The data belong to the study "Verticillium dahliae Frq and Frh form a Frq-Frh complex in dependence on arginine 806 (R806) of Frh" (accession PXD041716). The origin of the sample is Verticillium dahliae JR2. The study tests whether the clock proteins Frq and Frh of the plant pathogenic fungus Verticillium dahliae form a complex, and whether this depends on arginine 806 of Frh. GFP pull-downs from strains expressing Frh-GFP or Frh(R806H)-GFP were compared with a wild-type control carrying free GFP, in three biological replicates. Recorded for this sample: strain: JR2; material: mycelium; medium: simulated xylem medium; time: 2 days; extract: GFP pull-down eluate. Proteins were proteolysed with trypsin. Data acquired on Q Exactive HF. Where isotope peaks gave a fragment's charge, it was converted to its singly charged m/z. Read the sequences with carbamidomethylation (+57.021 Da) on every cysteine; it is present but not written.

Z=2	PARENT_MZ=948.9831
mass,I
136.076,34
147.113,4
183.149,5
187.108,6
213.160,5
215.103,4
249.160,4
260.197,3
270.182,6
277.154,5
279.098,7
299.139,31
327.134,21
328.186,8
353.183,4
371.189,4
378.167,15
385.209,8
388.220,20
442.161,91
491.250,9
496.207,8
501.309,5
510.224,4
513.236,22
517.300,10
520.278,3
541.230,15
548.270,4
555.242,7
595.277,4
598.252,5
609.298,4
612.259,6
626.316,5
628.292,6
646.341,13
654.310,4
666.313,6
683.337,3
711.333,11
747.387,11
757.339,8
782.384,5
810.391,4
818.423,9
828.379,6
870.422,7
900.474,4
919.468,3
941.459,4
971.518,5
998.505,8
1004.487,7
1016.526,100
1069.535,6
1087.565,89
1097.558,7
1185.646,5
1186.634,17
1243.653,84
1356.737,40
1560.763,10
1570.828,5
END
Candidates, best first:
1. YYDVLGVAPTATEQELK 99%
Molecular formula: C86H133N19O29; Monoisotopic mass: 1895.9517 Da; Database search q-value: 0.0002; From protein: Mitochondrial protein import protein MAS5 (BJF96_g2164, A0A2J8DVJ7); Species: Verticillium dahliae; Observed mass: 1895.952 Da
Identified fragments: y9 = 1016.526; b3 = 442.161; y10 = 1087.565; y12 = 1243.653; y13 = 1356.737; imm(Y) = 136.076; a2 = 299.139; a4 = 513.236; b2 = 327.134; y11 = 1186.634; YDV internal = 378.167; b4 = 541.230; y5 = 646.341; y6 = 747.387; b6 = 711.333; y4 = 517.300; YDVL internal = 491.250; y7 = 818.423; DVL internal = 328.186; DVLG internal = 385.209; YD internal = 279.098; VLG internal = 270.182; DV-CO internal = 187.108; PTATEQ internal = 628.292; VL internal = 213.160; y15 = 1570.828; a5 = 626.316; b5 = 654.310; DV internal = 215.103; y1 = 147.113; y2 = 260.197; a6 = 683.337; y8 = 919.468